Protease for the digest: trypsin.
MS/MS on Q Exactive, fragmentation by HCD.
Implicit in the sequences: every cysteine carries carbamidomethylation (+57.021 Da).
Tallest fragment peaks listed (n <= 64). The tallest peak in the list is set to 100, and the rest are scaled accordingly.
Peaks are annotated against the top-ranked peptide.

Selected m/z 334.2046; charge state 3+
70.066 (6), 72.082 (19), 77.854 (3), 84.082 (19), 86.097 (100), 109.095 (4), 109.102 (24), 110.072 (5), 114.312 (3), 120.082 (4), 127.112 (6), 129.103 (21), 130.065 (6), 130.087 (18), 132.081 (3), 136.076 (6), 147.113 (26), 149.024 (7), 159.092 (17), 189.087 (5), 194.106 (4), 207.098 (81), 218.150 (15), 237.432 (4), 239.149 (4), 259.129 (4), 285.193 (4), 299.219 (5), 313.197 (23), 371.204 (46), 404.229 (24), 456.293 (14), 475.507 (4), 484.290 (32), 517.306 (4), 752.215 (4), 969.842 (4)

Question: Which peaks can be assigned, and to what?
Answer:
86.097 immonium L/I
371.204 b3
484.290 b4
147.113 y1
404.229 y3
129.103 y1-H2O
84.082 immonium K-NH3
72.082 immonium V
130.087 y1-NH3
159.092 immonium W
218.150 y2
456.293 a4
194.106 y3-NH3++
239.149 b2-NH3

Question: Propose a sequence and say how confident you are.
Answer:
#1 VRDLLWAK (99%)

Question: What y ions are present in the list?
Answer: y1, y2 and y3.

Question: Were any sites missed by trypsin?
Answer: It contains 1, located after R2.